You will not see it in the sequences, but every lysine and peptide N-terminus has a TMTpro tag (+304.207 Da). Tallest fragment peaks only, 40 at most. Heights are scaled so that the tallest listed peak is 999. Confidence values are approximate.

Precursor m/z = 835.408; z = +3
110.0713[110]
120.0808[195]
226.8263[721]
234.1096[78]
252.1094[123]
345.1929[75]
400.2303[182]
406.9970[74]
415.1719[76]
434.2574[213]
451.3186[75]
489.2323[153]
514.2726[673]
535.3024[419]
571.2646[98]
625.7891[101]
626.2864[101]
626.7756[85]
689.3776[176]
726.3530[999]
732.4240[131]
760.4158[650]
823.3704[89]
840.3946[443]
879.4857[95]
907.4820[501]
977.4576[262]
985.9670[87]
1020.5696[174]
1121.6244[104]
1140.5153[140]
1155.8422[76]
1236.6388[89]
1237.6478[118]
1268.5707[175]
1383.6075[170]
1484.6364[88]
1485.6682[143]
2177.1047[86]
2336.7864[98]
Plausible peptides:
1) ETPGAFLTN[+0.9840]QYHNPDNPQR, 98%
Formula: C103[13C]7H163N29[15N]2O36; Intensity explained: 80%; Observed mass: 2503.202 Da; Order not fixed by the main ion series: P3-G4, P14-D15, P17-R19
Peak labels:
- imm(H), 110.0713
- imm(F), 120.0808
- HN internal, 252.1094
- y3, 400.2303
- YHN internal, 415.1719
- b1, 434.2574
- y8 2+, 489.2323
- y4, 514.2726
- b2, 535.3024
- y10-H2O 2+, 625.7891
- y10-NH3 2+, 626.2864
- b4, 689.3776
- y6, 726.3530
- a5, 732.4240
- b5, 760.4158
- y7-NH3, 823.3704
- y7, 840.3946
- a6, 879.4857
- b6, 907.4820
- y8, 977.4576
- b7, 1020.5696
- b8, 1121.6244
- y9, 1140.5153
- b9, 1236.6388
- b9 iso1, 1237.6478
- y10, 1268.5707
- y11, 1383.6075
- y12, 1484.6364

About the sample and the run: Protein digestion was performed with trypsin. Recorded on Orbitrap Fusion Lumos.